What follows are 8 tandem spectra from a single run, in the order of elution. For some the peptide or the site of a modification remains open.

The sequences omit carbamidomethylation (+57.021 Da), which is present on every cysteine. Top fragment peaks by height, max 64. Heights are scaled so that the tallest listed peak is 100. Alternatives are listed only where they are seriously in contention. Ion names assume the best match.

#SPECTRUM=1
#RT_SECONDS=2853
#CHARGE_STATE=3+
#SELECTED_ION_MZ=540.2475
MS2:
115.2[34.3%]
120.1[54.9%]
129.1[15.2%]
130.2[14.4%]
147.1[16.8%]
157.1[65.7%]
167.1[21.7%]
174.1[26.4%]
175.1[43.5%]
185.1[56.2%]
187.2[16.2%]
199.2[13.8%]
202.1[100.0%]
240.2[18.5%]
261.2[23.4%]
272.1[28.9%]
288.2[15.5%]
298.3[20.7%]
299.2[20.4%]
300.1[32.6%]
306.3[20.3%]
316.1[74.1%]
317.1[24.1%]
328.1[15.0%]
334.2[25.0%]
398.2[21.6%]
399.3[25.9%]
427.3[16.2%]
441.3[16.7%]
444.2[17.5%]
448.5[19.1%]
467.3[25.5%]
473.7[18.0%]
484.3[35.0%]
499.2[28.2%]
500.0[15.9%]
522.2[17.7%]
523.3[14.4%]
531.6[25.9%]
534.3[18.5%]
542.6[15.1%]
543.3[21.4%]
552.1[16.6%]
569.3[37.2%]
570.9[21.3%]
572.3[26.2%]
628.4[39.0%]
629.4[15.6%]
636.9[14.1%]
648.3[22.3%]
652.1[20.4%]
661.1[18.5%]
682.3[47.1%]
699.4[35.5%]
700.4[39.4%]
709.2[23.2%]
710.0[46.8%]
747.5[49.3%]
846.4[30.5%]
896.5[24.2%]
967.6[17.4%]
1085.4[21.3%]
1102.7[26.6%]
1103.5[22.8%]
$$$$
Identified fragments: no ion series assigned
Interpretation: unassigned

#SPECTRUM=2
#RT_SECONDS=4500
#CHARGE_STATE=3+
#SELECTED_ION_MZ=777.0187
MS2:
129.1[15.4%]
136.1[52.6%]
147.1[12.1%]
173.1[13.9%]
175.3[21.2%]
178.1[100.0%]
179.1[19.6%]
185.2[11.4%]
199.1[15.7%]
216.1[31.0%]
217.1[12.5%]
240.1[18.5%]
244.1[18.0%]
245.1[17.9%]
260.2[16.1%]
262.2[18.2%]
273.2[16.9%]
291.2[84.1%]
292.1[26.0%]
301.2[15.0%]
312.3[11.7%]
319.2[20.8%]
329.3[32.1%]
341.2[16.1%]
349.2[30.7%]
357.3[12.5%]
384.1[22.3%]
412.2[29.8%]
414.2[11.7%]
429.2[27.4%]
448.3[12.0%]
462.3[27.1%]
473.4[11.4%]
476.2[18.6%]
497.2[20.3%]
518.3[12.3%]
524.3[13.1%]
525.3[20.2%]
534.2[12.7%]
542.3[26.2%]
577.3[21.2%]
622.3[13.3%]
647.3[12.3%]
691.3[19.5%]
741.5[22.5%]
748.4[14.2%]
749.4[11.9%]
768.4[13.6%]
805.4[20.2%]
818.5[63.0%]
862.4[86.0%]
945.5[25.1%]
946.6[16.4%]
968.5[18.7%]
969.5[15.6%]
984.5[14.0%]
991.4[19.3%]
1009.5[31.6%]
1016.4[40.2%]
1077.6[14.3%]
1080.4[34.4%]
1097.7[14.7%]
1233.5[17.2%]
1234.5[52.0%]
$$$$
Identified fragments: no ion series assigned
Interpretation: no confident match

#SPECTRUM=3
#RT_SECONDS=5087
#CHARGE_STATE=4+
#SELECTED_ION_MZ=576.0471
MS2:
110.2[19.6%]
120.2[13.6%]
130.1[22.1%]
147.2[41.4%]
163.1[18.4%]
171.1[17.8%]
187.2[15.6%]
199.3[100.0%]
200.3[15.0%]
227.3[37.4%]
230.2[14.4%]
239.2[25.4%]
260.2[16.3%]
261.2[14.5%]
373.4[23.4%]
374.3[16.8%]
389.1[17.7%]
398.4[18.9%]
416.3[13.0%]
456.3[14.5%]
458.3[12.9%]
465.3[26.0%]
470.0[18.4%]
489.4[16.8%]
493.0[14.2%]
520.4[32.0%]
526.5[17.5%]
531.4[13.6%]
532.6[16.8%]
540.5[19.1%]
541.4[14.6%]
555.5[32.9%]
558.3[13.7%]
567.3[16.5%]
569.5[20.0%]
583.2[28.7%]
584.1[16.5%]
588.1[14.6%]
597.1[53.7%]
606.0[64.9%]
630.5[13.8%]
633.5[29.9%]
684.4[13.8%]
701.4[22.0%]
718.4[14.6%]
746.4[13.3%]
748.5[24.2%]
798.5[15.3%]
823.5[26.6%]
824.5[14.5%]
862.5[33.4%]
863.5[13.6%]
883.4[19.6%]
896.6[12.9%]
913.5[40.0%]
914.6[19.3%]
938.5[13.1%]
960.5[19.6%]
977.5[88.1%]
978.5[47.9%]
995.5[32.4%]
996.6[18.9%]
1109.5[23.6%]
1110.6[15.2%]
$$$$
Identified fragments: no ion series assigned
Interpretation: unidentified

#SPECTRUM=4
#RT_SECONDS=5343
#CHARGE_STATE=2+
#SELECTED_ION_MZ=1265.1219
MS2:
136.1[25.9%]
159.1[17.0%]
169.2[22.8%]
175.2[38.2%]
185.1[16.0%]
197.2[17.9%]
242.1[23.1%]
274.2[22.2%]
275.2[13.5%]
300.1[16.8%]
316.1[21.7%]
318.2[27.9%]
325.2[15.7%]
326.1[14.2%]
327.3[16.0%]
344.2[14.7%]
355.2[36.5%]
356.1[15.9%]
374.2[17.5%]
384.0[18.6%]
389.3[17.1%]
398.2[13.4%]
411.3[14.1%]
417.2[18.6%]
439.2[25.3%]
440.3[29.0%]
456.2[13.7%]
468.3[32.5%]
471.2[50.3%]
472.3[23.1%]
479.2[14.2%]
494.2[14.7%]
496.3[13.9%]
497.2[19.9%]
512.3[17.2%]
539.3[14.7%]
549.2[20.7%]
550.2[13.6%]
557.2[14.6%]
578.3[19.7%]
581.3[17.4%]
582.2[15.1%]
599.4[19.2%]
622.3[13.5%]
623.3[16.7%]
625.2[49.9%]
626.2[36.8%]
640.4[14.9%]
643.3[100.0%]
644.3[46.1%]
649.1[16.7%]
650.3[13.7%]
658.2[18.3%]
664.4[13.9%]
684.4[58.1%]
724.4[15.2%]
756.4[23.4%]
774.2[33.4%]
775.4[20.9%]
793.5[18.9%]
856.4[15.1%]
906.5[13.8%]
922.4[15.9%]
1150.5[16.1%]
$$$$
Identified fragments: no ion series assigned
Interpretation: no confident match

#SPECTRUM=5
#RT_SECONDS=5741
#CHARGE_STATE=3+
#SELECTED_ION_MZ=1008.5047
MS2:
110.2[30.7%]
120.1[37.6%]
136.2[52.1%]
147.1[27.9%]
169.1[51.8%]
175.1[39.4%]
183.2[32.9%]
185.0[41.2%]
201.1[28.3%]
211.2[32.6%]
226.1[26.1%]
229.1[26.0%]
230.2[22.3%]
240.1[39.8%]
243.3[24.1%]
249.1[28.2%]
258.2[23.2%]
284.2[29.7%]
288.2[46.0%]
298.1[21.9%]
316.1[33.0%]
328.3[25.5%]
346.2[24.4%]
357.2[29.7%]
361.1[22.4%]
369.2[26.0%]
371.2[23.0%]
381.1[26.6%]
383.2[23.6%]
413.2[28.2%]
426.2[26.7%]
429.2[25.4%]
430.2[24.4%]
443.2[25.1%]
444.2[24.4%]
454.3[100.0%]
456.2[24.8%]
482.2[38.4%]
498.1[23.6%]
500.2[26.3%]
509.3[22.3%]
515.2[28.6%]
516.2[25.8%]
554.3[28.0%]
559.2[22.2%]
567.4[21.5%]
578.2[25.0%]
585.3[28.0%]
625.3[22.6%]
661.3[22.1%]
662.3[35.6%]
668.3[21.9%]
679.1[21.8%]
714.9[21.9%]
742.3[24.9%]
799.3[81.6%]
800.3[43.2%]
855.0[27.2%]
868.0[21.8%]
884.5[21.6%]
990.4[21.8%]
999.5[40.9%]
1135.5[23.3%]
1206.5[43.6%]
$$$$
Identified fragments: no ion series assigned
Interpretation: none found

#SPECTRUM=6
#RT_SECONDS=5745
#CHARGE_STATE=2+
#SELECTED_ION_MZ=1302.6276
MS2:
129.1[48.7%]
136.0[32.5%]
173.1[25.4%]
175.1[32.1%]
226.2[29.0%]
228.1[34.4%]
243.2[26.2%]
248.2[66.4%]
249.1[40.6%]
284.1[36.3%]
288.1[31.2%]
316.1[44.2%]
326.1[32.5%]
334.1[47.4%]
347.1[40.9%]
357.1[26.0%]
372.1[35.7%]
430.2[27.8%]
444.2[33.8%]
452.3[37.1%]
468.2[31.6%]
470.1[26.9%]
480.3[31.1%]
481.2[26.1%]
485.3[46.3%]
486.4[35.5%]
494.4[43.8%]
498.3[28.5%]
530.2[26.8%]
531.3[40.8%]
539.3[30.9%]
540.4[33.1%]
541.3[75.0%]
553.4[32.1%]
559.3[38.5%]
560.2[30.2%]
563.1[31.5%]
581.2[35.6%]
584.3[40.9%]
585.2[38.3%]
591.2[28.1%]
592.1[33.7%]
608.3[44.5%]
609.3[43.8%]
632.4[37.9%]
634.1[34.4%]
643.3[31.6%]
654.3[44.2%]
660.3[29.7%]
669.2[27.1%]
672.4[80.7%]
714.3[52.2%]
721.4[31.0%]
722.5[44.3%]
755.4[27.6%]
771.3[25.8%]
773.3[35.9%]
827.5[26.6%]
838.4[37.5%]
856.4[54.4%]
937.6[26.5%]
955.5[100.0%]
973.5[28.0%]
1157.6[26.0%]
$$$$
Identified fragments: no ion series assigned
Interpretation: unassigned

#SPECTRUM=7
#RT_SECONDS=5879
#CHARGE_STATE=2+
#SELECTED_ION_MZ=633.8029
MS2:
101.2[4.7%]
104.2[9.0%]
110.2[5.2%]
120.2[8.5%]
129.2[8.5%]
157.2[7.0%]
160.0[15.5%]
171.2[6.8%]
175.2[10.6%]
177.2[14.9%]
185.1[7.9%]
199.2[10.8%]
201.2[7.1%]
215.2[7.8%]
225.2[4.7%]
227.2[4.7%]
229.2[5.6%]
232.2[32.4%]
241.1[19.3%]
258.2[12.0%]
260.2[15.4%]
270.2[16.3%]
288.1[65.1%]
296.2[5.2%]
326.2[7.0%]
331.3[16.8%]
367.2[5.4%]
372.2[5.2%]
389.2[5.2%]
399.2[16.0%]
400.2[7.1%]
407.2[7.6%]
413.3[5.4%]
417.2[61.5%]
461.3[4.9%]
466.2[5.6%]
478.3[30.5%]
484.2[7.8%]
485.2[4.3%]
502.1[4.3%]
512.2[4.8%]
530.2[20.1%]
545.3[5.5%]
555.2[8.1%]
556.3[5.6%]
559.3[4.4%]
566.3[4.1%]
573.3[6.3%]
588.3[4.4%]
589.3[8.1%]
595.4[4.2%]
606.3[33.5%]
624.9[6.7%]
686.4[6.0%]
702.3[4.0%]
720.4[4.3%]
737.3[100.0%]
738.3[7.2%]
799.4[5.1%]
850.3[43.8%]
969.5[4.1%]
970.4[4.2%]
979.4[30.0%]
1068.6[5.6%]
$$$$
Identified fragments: no ion series assigned
Interpretation: not identified

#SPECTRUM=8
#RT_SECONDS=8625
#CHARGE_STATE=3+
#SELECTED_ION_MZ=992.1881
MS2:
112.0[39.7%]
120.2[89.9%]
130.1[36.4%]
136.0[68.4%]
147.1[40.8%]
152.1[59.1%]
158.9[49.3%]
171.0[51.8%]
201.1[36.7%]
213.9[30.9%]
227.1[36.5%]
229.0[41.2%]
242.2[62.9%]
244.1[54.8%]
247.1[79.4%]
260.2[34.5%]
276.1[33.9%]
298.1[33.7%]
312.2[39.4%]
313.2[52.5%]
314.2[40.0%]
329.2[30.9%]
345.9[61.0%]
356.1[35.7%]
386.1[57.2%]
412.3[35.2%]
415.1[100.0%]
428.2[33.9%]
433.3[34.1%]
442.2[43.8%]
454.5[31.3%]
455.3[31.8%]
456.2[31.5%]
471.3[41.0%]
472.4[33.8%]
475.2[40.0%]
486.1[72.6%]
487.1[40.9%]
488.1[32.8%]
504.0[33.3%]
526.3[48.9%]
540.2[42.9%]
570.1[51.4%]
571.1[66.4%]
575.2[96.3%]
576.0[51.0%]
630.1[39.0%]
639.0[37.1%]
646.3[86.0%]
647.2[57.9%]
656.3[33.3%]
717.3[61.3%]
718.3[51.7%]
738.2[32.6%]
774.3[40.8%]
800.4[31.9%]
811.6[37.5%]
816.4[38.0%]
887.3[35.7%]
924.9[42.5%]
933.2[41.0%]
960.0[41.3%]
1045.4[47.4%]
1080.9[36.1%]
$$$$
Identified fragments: no ion series assigned
Interpretation: unknown

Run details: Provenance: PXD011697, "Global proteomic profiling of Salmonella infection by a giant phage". Sample from Salmonella phage SPN3US. The sample: material: cells; medium: M9CA medium with glucose. For digestion, trypsin was used. The instrument used was Orbitrap Fusion Lumos. The fragment scans are low resolution (about ±0.5 m/z).